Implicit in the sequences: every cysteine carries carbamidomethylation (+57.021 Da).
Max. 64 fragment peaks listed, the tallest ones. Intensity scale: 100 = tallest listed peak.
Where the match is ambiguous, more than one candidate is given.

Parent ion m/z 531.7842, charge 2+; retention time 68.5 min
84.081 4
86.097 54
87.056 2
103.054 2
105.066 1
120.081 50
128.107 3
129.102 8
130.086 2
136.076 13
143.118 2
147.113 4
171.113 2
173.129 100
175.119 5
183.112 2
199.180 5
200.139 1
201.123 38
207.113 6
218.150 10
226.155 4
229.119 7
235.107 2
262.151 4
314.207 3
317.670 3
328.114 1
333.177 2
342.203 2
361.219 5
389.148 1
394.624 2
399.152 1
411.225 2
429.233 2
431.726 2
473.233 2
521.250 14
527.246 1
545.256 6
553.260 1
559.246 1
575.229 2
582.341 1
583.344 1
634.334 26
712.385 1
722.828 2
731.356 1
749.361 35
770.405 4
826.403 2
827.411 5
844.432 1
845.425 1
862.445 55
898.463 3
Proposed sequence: SILDLCVSR 99%
Mods: only the fixed ones
Intensity explained: 70%
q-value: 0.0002
Measured neutral mass: 1061.554 Da
Assigned peaks:
84.081 4 n/a
86.097 54 Imm-L/I
87.056 2 n/a
103.054 2 n/a
105.066 1 n/a
120.081 50 n/a
128.107 3 n/a
129.102 8 n/a
130.086 2 n/a
136.076 13 n/a
143.118 2 n/a
147.113 4 n/a
171.113 2 n/a
173.129 100 a2
175.119 5 y1
183.112 2 b2-H2O
199.180 5 n/a
200.139 1 n/a
201.123 38 b2
207.113 6 n/a
218.150 10 n/a
226.155 4 n/a
229.119 7 int(LD)
235.107 2 n/a
262.151 4 y2
314.207 3 b3
317.670 3 y5++
328.114 1 n/a
333.177 2 n/a
342.203 2 int(ILD)
361.219 5 y3
389.148 1 int(DLC)
394.624 2 n/a
399.152 1 n/a
411.225 2 b4-H2O
429.233 2 b4
431.726 2 y7++
473.233 2 n/a
521.250 14 y4
527.246 1 n/a
545.256 6 n/a
553.260 1 n/a
559.246 1 n/a
575.229 2 n/a
582.341 1 n/a
583.344 1 n/a
634.334 26 y5
712.385 1 n/a
722.828 2 n/a
731.356 1 y6-H2O
749.361 35 y6
770.405 4 n/a
826.403 2 n/a
827.411 5 n/a
844.432 1 y7-H2O
845.425 1 y7-NH3
862.445 55 y7
898.463 3 n/a

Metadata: The sample is from Methylocystis hydrogenophila. The sample: strain: SC2; material: cells. Peptides were generated by digestion with trypsin. The mass spectrometer used for acquisition was Q Exactive.